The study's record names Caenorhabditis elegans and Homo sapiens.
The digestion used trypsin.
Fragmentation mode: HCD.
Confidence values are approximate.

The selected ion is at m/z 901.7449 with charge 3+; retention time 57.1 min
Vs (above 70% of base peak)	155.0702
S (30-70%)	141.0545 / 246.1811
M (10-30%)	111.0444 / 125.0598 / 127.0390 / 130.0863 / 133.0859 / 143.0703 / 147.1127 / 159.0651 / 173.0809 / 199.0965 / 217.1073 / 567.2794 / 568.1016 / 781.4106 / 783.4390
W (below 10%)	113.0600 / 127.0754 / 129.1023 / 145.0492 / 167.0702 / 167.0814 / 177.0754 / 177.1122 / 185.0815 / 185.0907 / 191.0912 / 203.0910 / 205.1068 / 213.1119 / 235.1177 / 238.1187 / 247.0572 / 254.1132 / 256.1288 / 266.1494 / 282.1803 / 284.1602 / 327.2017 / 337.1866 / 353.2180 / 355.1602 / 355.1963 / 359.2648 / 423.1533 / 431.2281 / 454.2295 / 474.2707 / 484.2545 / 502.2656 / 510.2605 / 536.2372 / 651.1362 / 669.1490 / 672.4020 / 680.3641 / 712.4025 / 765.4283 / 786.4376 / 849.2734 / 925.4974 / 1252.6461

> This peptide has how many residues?
26 residues in total.

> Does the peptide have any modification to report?
Yes, specifically methylthio (MMTS) blocking on C10, methylthio (MMTS) blocking on C11 and trioxidation on C23.

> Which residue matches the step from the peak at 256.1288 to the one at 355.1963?
Taking the difference yields 99.0675, in agreement with valine (V), residue mass 99.0684.

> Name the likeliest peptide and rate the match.
APSVFPLAPC(+45.99)C(+45.99)GDTPSSTVTLGC(+47.98)LVK
How sure: 0.90

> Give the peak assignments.
mz,ion
129.1023,y1-H2O
130.0863,y1-NH3
147.1127,y1
238.1187,b3-H2O
246.1811,y2
256.1288,b3
266.1494,int. PSV-H2O
282.1803,int. PLA
284.1602,int. PSV
327.2017,a4
337.1866,b4-H2O
355.1963,b4
359.2648,y3
423.1533,int. TLGC(+47.98)
431.2281,int. PSVF
474.2707,a5
484.2545,b5-H2O
502.2656,b5
510.2605,y4
567.2794,y5
568.1016,int. PC(+45.99)C(+45.99)GD
669.1490,int. PC(+45.99)C(+45.99)GDT
680.3641,y6
712.4025,b7
765.4283,b8-H2O
781.4106,y7
783.4390,b8
1252.6461,y12

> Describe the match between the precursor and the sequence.
m/z (calc) = 901.7451; error = -0.2 ppm.

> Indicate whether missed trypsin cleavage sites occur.
No missed cleavages.

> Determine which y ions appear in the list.
y1, y2, y3, y4, y5, y6, y7 and y12.

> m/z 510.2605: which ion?
m/z 510.2605 is y4: the last 4 residues (CLVK), charge 1+.